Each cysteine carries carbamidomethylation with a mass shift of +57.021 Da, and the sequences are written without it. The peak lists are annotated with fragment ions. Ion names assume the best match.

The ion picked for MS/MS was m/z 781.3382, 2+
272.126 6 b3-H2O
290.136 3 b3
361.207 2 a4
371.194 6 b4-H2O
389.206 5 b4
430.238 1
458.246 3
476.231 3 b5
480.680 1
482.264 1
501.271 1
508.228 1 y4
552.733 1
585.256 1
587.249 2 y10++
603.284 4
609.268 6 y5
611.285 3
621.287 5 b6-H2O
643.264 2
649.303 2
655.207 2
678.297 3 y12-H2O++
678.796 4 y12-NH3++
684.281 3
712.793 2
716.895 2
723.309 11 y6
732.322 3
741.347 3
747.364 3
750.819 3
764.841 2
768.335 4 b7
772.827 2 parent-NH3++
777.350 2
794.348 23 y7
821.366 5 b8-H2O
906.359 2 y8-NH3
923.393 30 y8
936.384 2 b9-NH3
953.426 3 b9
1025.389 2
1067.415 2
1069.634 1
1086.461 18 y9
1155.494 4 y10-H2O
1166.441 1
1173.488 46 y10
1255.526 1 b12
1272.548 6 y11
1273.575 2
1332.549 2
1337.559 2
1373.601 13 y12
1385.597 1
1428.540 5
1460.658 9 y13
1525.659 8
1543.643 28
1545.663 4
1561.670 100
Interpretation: TSTVSYEANTNSCK
Match confidence: firm, 99%
Other candidates: none found
Mods: only the fixed ones; Elemental formula: C62H100N18O27S; Calculated mass: 1560.6726 Da; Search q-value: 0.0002; Observed mass: 1560.662 Da; Order taken from the database: N11-S12, C13-K14

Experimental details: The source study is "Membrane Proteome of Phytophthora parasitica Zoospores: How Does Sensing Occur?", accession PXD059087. This sample is of Phytophthora nicotianae origin. The sample was digested using trypsin. Instrument used: timsTOF Pro.